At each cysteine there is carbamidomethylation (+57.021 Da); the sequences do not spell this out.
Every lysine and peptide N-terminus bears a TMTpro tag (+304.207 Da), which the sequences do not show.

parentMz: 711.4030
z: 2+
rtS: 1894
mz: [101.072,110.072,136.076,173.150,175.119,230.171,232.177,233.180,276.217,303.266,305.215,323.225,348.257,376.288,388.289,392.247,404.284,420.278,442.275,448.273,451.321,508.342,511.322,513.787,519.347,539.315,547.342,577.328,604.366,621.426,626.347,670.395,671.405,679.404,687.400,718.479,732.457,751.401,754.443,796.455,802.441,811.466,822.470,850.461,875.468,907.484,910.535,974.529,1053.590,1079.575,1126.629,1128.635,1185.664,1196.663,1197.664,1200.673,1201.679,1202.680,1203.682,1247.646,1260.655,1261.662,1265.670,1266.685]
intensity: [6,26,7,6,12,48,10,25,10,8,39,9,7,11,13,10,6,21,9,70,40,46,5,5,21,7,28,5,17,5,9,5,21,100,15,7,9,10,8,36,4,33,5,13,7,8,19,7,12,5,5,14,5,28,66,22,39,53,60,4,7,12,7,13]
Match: E[Methyl]VGM[Oxidation]YGK
Probability: 90%
Precursor mass error: +2.3 ppm | Cleavages seen: 6 of 6 | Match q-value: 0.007 | Protein's organism: Homo sapiens | Observed mass: 1420.791 Da | Residues the ladder does not order: none
Peak identities: 136.076 (imm. Y) | 305.215 (tag ion) | 420.278 (a1) | 448.273 (b1) | 451.321 (y1) | 508.342 (y2) | 519.347 (a2) | 547.342 (b2) | 604.366 (b3) | 671.405 (y3) | 679.404 (parent-64^2) | 687.400 (b4-64) | 751.401 (b4) | 754.443 (y4-64) | 811.466 (y5-64) | 850.461 (b5-64) | 875.468 (y5) | 907.484 (b6-64) | 910.535 (y6-64) | 974.529 (y6)

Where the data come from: This sample is of Homo sapiens origin. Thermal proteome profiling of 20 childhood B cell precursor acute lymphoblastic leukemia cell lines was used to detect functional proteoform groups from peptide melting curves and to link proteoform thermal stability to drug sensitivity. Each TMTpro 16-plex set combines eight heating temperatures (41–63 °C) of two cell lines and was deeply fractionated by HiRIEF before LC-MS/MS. Experimental condition: material: cells; health: childhood B cell precursor acute lymphoblastic leukemia; extract: soluble protein after heat treatment; fraction: 56. Protein cleavage by trypsin. The instrument in this experiment was Q Exactive HF; ions were fragmented by HCD.